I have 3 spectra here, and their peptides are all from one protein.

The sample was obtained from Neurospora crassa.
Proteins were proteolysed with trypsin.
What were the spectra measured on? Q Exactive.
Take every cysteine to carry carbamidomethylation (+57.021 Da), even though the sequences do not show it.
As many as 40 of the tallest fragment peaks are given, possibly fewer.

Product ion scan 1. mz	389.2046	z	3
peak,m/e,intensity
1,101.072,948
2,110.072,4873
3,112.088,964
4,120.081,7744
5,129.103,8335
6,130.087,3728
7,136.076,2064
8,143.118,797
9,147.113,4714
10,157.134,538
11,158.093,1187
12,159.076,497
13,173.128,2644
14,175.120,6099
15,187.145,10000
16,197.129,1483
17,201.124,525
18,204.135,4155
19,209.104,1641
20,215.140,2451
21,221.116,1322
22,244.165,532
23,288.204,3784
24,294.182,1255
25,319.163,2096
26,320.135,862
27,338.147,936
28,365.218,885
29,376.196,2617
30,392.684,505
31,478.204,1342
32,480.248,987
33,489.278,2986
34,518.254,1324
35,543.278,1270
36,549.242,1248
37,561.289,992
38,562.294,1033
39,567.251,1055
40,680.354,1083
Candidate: KYGHSLDAFK 99%
Fragment ions: 110.072 is Imm-H, 120.081 is Imm-F, 129.103 is y1-H2O, 130.087 is y1-NH3, 136.076 is Imm-Y, 147.113 is y1, 294.182 is y2, 365.218 is y3, 392.684 is b7-NH3++, 480.248 is y4, 680.354 is y6

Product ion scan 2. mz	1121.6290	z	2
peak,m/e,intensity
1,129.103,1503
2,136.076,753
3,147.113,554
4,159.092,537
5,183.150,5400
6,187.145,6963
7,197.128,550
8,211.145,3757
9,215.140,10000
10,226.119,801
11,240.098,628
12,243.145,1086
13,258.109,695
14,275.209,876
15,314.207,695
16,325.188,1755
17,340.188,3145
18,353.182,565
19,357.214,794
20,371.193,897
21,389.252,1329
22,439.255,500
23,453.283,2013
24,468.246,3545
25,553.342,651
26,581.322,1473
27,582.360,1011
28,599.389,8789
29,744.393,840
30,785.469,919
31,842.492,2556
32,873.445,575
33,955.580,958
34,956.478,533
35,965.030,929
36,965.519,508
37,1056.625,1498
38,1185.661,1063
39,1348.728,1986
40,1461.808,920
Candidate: TLVPIEQLYETIGWPLNKK 99%
Fragment ions: 129.103 is y1-H2O, 136.076 is Imm-Y, 147.113 is y1, 159.092 is Imm-W, 183.150 is int PI-CO, 187.145 is a2, 197.128 is b2-H2O, 211.145 is int PI, 215.140 is b2, 240.098 is int EQ-H2O, 243.145 is int NK, 258.109 is int EQ, 275.209 is y2, 314.207 is b3, 325.188 is int PLN, 340.188 is int PIE, 353.182 is int IEQ-H2O, 371.193 is int IEQ, 389.252 is y3, 439.255 is int VPIE, 453.283 is int PLNK, 468.246 is int PIEQ, 582.360 is y5-NH3, 599.389 is y5, 744.393 is int PIEQLY, 785.469 is y6, 842.492 is y7, 955.580 is y8, 965.030 is y16++, 1056.625 is y9, 1185.661 is y10, 1348.728 is y11, 1461.808 is y12

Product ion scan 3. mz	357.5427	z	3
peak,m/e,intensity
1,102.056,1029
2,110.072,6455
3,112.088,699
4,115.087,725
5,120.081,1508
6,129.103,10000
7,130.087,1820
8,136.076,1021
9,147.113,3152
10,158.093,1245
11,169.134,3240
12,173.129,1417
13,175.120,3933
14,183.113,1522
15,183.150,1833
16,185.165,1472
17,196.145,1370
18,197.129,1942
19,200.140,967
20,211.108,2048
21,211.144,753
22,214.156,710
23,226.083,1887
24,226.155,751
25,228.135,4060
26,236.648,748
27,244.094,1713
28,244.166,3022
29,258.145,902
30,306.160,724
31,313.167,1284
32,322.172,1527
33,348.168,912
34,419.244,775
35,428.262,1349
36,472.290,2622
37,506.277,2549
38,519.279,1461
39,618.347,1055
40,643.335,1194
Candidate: SKIVHSIMR 98%
Fragment ions: 110.072 is Imm-H, 112.088 is Imm-R-NH3, 158.093 is y1-NH3, 175.120 is y1, 306.160 is y2, 313.167 is y5-H2O++, 322.172 is y5++, 419.244 is y3, 506.277 is y4, 643.335 is y5

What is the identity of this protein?
Eukaryotic translation initiation factor 2 subunit alpha (NCU08277, Q7S8J0).

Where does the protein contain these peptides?
SKIVHSIMR (105-113), TLVPIEQLYETIGWPLNKK (119-137), KYGHSLDAFK (137-146).

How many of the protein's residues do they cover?
covered=37; length=310 residues; coverage=12%